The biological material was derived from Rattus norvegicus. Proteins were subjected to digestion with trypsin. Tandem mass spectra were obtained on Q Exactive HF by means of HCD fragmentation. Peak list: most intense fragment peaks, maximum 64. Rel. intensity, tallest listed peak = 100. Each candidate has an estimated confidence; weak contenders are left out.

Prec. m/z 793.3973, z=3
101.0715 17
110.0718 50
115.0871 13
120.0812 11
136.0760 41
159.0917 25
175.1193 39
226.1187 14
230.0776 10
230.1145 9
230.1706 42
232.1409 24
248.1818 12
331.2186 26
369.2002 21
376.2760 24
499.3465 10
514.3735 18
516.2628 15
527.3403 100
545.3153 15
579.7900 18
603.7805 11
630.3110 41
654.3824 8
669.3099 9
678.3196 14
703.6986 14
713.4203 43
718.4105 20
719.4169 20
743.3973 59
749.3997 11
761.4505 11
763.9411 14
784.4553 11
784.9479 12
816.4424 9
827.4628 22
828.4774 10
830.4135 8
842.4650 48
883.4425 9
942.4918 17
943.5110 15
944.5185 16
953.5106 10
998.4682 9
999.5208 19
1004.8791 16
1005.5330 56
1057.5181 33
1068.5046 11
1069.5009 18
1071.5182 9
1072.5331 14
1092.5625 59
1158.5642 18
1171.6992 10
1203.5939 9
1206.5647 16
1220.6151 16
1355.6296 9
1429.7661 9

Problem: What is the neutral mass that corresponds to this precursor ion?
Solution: (m/z − 1.00728) × 3 = 2377.170 Da.

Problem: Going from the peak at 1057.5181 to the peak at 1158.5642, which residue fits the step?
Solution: Peak-to-peak difference 101.0461; matches threonine (T), residue mass 101.0477.

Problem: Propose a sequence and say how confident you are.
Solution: (+229.16)-TPVWNDDTQSYVLNFHGR (prob. 0.99)

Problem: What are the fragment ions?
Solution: imm Q (101.0715); imm H (110.0718); imm F (120.0812); imm Y (136.0760); imm W (159.0917); y1 (175.1193); int ND (230.0776); int TQ (230.1145); cleaved tag (230.1706); y2 (232.1409); b1 (331.2186); y3 (369.2002); a3 (499.3465); b3 (527.3403); y5 (630.3110); b4 (713.4203); y6 (743.3973); b5 (827.4628); y7 (842.4650); b6 (942.4918); y8 (1005.5330); b7 (1057.5181); y9 (1092.5625); b8 (1158.5642); y10-NH3 (1203.5939); y10 (1220.6151)

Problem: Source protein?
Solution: Tubby protein homolog (Tub, O88808), residues 428 to 445.

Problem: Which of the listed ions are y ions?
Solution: y1, y2, y3, y5, y6, y7, y8, y9 and y10.

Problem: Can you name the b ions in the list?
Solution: b1, b3, b4, b5, b6, b7 and b8.

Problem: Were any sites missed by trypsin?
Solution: None present.